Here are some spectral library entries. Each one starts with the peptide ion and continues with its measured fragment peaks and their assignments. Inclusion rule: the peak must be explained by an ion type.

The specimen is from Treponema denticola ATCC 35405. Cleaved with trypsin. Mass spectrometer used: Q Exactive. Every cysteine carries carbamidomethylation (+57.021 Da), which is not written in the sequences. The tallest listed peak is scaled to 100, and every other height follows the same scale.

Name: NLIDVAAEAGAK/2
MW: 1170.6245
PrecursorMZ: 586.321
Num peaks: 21
129.102 44 y1-H2O
130.086 21 y1-NH3
147.113 31 y1
200.139 100 a2
201.123 6 y2-NH3
218.150 6 y2
228.134 32 b2
272.125 8 int AAE
275.171 16 y3
286.139 13 int DVA
329.146 6 int AEAG
341.218 10 b3
346.208 25 y4
357.177 8 int DVAA
457.242 4 y5-H2O
475.252 9 y5
546.288 11 y6
617.326 15 y7
716.394 9 y8
831.421 18 y9
944.510 10 y10
Assignment confidence: 0.99

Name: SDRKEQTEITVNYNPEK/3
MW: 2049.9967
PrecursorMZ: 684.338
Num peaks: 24
129.102 100 y1-H2O
130.086 43 y1-NH3
136.076 31 Imm-Y
147.113 56 y1
244.129 11 y4++
258.144 36 y2-H2O
276.155 14 y2
315.168 6 int TVN
359.166 6 b3
373.208 73 y3
414.209 12 b7-H2O++
470.221 13 y4-NH3
478.724 6 b8-H2O++
479.219 6 b8-NH3++
487.252 16 y4
487.728 15 b8++
530.273 6 y9-H2O++
744.360 13 b6
764.352 25 y6
845.400 6 b7
863.428 11 y7
946.459 7 y8-H2O
964.470 22 y8
974.457 21 b8
Assignment confidence: 0.99

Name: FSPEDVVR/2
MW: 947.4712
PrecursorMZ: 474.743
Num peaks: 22
120.081 100 Imm-F
158.092 4 y1-NH3
175.119 31 y1
187.108 14 int DV-CO
199.108 14 int PE-CO
207.113 25 a2
215.102 9 int DV
227.104 7 int PE
235.108 27 b2
245.076 6 int ED
257.161 7 y2-NH3
274.187 4 y2
342.130 11 int PED
344.146 3 int EDV
357.693 19 y6++
373.256 18 y3
441.197 6 int PEDV
488.283 29 y4
599.314 3 y5-H2O
617.326 38 y5
714.379 33 y6
801.410 4 y7
Assignment confidence: 0.99

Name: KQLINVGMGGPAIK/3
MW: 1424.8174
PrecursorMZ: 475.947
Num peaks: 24
120.081 100 b2-H2O++
129.102 56 y1-H2O
130.086 18 y1-NH3
141.102 9 int PA-CO
147.113 28 y1
169.098 12 int PA
212.103 15 int GGP
226.119 9 int GPA
240.134 8 b2-NH3
242.150 5 int QL
242.186 5 y2-H2O
260.197 21 y2
282.181 5 int PAI
283.140 27 int GGPA
368.230 6 b7-H2O++
370.246 11 b3
428.287 12 y4
483.330 10 b4
485.308 5 y5
542.330 30 y6
580.346 19 b5-NH3
597.372 22 b5
673.371 8 y7
730.392 17 y8
Assignment confidence: 0.99

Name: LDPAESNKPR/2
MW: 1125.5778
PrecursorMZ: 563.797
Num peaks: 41
141.102 55 int PA-CO
157.109 2 y1-H2O
158.093 2 y1-NH3
169.097 47 int PA
173.092 2 int AE-CO
175.119 12 y1
185.092 7 int DP-CO
201.087 5 int AE
201.124 19 a2
213.087 5 int DP
229.118 13 b2
243.145 1 int NK
255.144 2 y2-NH3
272.172 28 y2
284.125 6 int DPA
288.120 1 int AES
298.139 14 int PAE
301.173 3 y5++
326.169 1 b3
330.178 2 int SNK
356.691 9 y6-H2O++
365.696 6 y6++
385.171 3 int PAES
400.266 12 y3
401.215 20 y7++
440.735 9 y8-H2O++
441.229 8 y8-NH3++
449.741 84 y8++
497.285 2 y4-NH3
507.255 7 y9++
514.309 12 y4
584.315 6 y5-NH3
601.341 72 y5
627.310 3 int PAESNK
712.369 11 y6-H2O
713.357 10 y6-NH3
730.384 89 y6
784.396 8 y7-NH3
801.420 100 y7
881.449 5 y8-NH3
898.474 64 y8
Assignment confidence: 0.99